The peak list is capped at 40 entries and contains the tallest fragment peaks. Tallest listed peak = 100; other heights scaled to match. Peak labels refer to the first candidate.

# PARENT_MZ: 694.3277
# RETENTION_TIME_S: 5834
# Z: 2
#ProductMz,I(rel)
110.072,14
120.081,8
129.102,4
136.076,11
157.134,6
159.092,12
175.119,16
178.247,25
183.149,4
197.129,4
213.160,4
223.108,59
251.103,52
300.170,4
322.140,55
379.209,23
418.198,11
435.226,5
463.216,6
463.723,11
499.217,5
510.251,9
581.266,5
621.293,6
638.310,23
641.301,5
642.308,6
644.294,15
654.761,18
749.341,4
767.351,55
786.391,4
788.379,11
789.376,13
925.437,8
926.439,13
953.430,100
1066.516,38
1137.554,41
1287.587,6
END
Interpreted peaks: y(1) 175.119, y(3) 379.209, y(4) 510.251, y(5) 638.310, y(6) 767.351, y(7) 953.430, y(8) 1066.516, y(9) 1137.554, b(2) 251.103, b(3) 322.140, b(4) 435.226, y(6)-H2O 749.341, a(2) 223.108, LW internal 300.170, Imm-F 120.081, Imm-Y 136.076, Imm-W 159.092
First choice: SYALWEQMGFR
ID confidence: 99%
PTMs: none
Theoretical neutral mass: 1386.6391 Da
Mass error: +1.3 ppm
Bond coverage: 8 of 10
Protein match: Uncharacterized protein (Moth_2244, Q2RGA8)

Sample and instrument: Source organism: Moorella thermoacetica ATCC 39073. Recorded for this sample: strain: ATCC 39073. Proteins were digested with trypsin. Tandem mass spectra were obtained on Orbitrap Fusion Lumos by means of HCD fragmentation.